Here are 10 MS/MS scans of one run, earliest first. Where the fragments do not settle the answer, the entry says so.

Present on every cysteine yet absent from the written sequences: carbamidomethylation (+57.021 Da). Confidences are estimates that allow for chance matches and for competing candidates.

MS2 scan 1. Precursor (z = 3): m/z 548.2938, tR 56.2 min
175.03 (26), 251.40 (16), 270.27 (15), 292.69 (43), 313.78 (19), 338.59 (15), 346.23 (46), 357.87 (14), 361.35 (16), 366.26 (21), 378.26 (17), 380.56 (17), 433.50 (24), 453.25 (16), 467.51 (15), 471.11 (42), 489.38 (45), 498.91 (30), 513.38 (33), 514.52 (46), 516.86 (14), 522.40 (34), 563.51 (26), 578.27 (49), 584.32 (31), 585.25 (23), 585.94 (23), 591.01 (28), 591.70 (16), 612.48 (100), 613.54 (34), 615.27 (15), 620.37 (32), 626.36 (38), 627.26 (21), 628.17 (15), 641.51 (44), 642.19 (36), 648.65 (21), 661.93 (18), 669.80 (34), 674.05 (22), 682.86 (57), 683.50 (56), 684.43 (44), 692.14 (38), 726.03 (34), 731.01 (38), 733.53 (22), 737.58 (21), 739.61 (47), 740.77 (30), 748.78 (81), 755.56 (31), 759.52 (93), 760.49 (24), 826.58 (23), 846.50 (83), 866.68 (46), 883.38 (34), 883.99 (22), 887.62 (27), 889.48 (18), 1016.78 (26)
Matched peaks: 612.48 b5 | 759.52 b6 | 748.78 b12^2+ | 489.38 y4 | 641.51 b10^2+ | 692.14 b11^2+ | 626.36 y5 | 613.54 b5 13C | 883.38 y7 | 513.38 b4 | 755.56 y6 | 887.62 b7 | 433.50 y7-H2O^2+ | 760.49 b6 13C | 313.78 y5^2+ | 378.26 y6^2+ | 380.56 b6^2+ | 361.35 y3 | 270.27 b2
Putative peptide: LRENVFQEHQTLK with an M+1 precursor [leaning] / LREN(+0.98)VFQEHQTLK [doubtful]

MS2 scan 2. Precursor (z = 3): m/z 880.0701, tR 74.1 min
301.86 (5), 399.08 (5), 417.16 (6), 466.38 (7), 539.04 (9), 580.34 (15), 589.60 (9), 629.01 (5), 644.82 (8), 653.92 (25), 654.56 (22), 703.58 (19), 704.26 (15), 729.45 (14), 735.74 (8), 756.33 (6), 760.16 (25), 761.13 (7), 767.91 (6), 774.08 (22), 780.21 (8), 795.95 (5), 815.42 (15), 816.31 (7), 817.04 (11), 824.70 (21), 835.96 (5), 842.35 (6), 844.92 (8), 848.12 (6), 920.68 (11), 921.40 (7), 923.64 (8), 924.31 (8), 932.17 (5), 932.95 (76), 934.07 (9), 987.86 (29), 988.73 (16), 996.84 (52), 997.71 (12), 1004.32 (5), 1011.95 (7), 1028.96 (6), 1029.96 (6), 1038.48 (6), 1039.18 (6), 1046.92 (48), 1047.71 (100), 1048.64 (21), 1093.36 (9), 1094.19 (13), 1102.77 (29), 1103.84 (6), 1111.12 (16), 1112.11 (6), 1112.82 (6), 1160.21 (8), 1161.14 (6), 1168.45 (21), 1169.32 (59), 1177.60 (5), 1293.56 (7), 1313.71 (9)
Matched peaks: 932.95 y17^2+ | 996.84 y18^2+ | 1046.92 y19^2+ | 653.92 y12^2+ | 760.16 y14^2+ | 824.70 y15^2+ | 1168.45 y21^2+ | 703.58 y13^2+ | 1111.12 y20^2+ | 815.42 y15-H2O^2+ | 580.34 y5 | 920.68 y9 | 589.60 y11^2+ | 539.04 y10^2+ | 923.64 y17-H2O^2+ | 417.16 b4 | 756.33 b7-H2O | 399.08 b4-H2O | 1177.60 y11
Putative peptide: DGEDQTQDTELVETRPAGDGTFQK with an M+1 precursor [fairly confident]
Order not fixed by the main ion series: D1-E3, D8-T9, P16-D19, G20-K24

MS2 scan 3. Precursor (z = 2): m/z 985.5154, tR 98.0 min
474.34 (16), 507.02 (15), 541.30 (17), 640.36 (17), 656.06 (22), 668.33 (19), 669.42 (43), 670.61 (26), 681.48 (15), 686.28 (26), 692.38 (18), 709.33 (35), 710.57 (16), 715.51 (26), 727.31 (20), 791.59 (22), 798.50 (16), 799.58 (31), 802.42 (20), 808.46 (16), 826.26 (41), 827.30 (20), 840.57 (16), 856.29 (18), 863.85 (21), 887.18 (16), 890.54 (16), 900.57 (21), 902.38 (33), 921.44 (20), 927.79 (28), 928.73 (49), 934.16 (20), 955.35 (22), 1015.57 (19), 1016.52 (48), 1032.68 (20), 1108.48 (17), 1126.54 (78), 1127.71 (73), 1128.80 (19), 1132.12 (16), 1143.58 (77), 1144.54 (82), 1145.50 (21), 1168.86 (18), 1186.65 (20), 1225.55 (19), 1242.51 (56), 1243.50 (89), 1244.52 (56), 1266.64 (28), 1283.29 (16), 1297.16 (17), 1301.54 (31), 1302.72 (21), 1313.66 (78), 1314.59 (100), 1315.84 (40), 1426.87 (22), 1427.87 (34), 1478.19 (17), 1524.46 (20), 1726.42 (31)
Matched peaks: 1314.59 y12 | 1243.50 y11 | 1144.54 y10 | 1244.52 y11 13C | 826.26 b9 | 709.33 b8-H2O | 1427.87 y13 | 902.38 y8 | 799.58 y15^2+ | 1266.64 b13-H2O | 686.28 y6 | 955.35 b10 | 656.06 b7 | 863.85 y16^2+ or b17^2+ | 1145.50 y10 13C | 727.31 b8 | 827.30 b9 13C | 1015.57 y9 | 1225.55 y11-H2O | 668.33 y6-H2O | 541.30 y5-NH3 | 808.46 b9-H2O
Putative peptide: DAGEGLLAVQ(+0.98)ITDQEGKPK [tentative] / DAGEGLLAVQITDQEGKPK with an M+1 precursor [tentative]

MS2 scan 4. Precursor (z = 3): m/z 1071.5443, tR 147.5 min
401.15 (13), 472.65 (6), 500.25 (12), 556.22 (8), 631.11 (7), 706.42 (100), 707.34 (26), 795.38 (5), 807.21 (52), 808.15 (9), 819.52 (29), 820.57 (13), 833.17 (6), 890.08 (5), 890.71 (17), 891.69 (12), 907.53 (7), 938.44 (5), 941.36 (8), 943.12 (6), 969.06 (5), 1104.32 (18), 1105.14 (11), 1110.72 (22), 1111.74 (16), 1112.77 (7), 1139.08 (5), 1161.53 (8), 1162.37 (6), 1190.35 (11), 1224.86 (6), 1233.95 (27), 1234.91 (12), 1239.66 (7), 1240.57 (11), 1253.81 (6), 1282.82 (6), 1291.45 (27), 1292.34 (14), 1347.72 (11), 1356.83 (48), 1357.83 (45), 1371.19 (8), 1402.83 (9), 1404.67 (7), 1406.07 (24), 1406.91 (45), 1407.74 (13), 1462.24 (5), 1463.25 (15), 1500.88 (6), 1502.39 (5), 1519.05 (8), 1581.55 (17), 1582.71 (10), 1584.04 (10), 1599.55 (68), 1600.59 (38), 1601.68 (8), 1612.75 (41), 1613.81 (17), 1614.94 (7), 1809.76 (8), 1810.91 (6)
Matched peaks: nothing assigned
Putative peptide: no reliable match

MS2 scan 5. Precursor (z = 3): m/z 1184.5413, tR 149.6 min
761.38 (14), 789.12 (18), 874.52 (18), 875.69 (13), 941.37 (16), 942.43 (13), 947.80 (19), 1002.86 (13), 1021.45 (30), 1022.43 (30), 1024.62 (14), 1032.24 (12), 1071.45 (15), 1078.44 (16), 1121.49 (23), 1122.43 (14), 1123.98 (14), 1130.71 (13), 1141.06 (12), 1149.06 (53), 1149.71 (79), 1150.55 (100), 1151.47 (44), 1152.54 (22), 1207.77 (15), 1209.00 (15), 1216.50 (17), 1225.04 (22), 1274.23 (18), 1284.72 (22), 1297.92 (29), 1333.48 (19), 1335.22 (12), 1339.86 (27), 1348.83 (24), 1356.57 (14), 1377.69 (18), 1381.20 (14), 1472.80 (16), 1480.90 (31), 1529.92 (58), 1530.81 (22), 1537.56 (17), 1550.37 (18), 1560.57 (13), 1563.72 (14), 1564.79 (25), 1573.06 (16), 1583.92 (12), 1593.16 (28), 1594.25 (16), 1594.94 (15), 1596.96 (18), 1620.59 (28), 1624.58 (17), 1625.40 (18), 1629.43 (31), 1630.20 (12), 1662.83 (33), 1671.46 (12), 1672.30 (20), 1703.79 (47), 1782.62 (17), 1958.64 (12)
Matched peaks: 1150.55 b9 | 1151.47 b9 13C | 1480.90 b25^2+ | 1021.45 b8 | 1339.86 y23^2+ | 874.52 b7 | 1377.69 y12 | 1624.58 y14 or y28^2+ | 1537.56 y13 or b26^2+ | 941.37 y8 | 1207.77 y10 | 1594.94 b13 | 1356.57 b23^2+ | 761.38 b6 | 875.69 b7 13C
Putative peptide: FRCPEALFQ(+0.98)PSFLGM(+15.99)ESCGIHETTFNSIMK [tentative] / FRCPEALFQPSFLGM(+15.99)ESCGIHETTFN(+0.98)SIMK [doubtful] / FRCPEALFQPSFLGM(+15.99)ESCGIHETTFNSIMK with an M+1 precursor [doubtful]

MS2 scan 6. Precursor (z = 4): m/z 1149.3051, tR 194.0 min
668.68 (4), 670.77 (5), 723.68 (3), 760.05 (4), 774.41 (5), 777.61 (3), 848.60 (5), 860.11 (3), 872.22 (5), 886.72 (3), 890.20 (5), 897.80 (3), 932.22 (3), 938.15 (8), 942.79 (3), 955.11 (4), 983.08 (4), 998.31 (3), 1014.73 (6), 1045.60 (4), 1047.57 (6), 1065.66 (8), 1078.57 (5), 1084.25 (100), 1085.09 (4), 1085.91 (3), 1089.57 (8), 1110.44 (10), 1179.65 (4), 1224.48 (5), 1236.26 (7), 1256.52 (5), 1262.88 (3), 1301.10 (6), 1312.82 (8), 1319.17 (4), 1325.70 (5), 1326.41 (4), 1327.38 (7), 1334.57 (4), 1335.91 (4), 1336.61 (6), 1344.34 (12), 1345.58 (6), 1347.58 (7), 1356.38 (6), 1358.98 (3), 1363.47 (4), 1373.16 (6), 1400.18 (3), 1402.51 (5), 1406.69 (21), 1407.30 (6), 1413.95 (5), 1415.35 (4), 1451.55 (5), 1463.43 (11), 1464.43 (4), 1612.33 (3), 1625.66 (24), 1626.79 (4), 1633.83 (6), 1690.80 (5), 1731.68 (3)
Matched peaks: 1084.25 y28^3+ | 1625.66 y28^2+ | 1406.69 y24^2+ | 1344.34 b12 | 1463.43 y25^2+ | 1110.44 b20-H2O^2+ | 1065.66 y18^2+ | 938.15 y24^3+ | 1356.38 y23^2+ | 1301.10 b23^2+ | 1690.80 b30^2+ | 774.41 b7
Putative peptide: EAMQQADDWLGVPQVITPEEIIHPDVDEHSVMTYLSQFPK with an M+1 precursor [tentative] / EAMQ(+0.98)QADDWLGVPQVITPEEIIHPDVDEHSVMTYLSQFPK [doubtful] / EAMQQ(+0.98)ADDWLGVPQVITPEEIIHPDVDEHSVMTYLSQFPK [doubtful] / EAMQQADDWLGVPQ(+0.98)VITPEEIIHPDVDEHSVMTYLSQFPK [doubtful]

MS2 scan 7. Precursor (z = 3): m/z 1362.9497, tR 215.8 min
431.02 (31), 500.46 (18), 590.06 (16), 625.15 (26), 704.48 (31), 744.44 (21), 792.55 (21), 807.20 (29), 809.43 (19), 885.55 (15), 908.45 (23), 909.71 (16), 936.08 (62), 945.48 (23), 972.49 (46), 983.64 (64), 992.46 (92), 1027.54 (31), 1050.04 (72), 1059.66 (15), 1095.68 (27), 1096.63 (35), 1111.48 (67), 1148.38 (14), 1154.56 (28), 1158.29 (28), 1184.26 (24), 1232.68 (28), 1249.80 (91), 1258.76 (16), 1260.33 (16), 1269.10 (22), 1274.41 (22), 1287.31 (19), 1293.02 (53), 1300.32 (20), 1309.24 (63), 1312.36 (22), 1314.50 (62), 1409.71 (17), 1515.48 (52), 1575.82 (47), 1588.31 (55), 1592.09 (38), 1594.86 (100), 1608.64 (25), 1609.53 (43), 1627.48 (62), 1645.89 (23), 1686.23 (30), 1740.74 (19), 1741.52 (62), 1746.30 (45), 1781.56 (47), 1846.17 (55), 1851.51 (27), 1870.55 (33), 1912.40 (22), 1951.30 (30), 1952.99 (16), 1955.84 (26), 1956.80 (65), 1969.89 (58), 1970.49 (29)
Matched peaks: 1594.86 y28^2+ | 1111.48 y9 | 1956.80 b36^2+ | 1741.52 b16 | 1627.48 b15 | 1969.89 b18 | 1609.53 b15-H2O | 1870.55 b17 | 1686.23 y30-H2O^2+ | 1851.51 y33^2+ | 625.15 y5 | 1912.40 b35-H2O^2+ | 1287.31 y23^2+ | 1409.71 y25^2+ | 1059.66 y19^2+
Putative peptide: SLGQNPTEAELQDMINEVDADGN(+0.98)GTIDFPEFLTM(+15.99)MAR [doubtful]

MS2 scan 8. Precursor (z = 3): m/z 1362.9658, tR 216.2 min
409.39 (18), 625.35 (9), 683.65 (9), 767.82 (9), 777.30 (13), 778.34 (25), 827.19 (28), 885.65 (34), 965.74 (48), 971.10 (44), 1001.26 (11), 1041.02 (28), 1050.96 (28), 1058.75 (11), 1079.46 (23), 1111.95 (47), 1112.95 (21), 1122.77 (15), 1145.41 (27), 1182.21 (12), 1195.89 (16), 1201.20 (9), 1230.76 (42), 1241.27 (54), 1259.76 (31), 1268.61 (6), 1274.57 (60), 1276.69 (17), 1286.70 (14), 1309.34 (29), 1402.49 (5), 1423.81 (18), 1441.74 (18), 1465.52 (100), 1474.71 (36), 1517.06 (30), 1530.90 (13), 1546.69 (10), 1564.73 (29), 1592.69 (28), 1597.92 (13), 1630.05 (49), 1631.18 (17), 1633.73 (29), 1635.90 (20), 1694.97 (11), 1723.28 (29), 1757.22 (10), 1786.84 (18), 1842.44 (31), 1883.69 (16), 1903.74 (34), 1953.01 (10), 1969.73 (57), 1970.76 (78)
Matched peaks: 1970.76 b18 13C | 1969.73 b18 | 1241.27 b24-H2O^2+ | 1630.05 y29^2+ | 885.65 y7 | 827.19 b8 | 1286.70 y23^2+ | 1694.97 y30^2+ | 1001.26 y18^2+ | 1058.75 y19^2+ | 625.35 y5 | 1268.61 b12
Putative peptide: SLGQNPTEAELQDMINEVDADGNGTIDFPEFLTM(+15.99)MAR with an M+1 precursor [tentative] / SLGQNPTEAELQDMIN(+0.98)EVDADGNGTIDFPEFLTMM(+15.99)AR [doubtful] / SLGQNPTEAELQDMIN(+0.98)EVDADGNGTIDFPEFLTM(+15.99)MAR [doubtful] / SLGQNPTEAELQDMINEVDADGN(+0.98)GTIDFPEFLTM(+15.99)MAR [doubtful]

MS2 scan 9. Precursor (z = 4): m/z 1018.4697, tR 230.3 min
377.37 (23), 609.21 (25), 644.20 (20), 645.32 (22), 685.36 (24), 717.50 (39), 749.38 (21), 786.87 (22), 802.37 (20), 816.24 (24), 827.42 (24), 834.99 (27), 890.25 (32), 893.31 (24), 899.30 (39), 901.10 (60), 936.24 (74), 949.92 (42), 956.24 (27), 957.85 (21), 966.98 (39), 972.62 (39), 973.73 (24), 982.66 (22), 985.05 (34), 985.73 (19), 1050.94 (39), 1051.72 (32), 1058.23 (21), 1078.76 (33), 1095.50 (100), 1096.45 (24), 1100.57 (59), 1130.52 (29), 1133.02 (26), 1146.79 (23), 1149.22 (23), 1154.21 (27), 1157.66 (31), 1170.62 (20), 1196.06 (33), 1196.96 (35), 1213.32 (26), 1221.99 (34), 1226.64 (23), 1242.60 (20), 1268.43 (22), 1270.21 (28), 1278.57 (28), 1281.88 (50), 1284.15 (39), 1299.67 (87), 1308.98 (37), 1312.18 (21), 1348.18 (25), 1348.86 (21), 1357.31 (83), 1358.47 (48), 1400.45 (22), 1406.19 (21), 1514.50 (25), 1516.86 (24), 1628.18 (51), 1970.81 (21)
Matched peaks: 1095.50 y9 | 1357.31 b26^2+ | 1100.57 y20^2+ | 1050.94 y19^2+ | 1221.99 y22^2+ or b23^2+ | 1078.76 b20^2+ | 1278.57 y23^2+ | 1514.50 b14 | 609.21 y5 | 1348.18 b26-H2O^2+ | 827.42 b8 | 1096.45 y9 13C | 377.37 y3 | 1268.43 b12 | 957.85 y17^2+ | 1242.60 y10 | 985.73 b18^2+
Putative peptide: SLGQNPTEAELQDMINEVDADGNGTIDFPEFLTMMAR with an M+1 precursor [leaning] / SLGQN(+0.98)PTEAELQDMINEVDADGNGTIDFPEFLTMMAR [doubtful] / SLGQNPTEAELQDMIN(+0.98)EVDADGNGTIDFPEFLTMMAR [doubtful] / SLGQNPTEAELQ(+0.98)DMINEVDADGNGTIDFPEFLTMMAR [doubtful]

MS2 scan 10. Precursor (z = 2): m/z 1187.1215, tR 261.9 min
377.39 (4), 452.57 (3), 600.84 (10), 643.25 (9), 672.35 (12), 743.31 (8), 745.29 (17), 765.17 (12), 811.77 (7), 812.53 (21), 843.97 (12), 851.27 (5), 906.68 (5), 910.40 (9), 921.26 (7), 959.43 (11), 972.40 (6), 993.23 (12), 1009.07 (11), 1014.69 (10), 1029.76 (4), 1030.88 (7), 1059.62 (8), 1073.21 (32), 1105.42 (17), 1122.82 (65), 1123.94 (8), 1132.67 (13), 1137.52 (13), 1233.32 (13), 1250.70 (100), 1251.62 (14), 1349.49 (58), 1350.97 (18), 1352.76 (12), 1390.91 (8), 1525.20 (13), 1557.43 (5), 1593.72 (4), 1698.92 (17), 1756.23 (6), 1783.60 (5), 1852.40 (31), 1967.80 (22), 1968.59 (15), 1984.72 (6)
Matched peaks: 1250.70 y11 | 1122.82 y9 | 1349.49 y12 | 1073.21 y19^2+ | 1967.80 b18-NH3 | 1105.42 b10-H2O or y9-NH3 | 1123.94 y9 13C
Putative peptide: IN(+0.98)FDVTGYIVGANIETYLLEK [tentative] / INFDVTGYIVGAN(+0.98)IETYLLEK [doubtful]
The site of the modification is ambiguous.

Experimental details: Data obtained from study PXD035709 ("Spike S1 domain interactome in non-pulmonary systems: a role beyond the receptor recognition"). The analysed material came from Homo sapiens. Conditions of this sample: strain: HK-2 (kidney); material: cell membrane protein extract; treatment: pre-clearing control (naked protein G beads); extract: protein G bead eluate (5% SDS). Proteolysis: trypsin. Peptides were fragmented with CID and the spectra were recorded on LTQ. The fragment scans are low resolution (about ±0.5 m/z).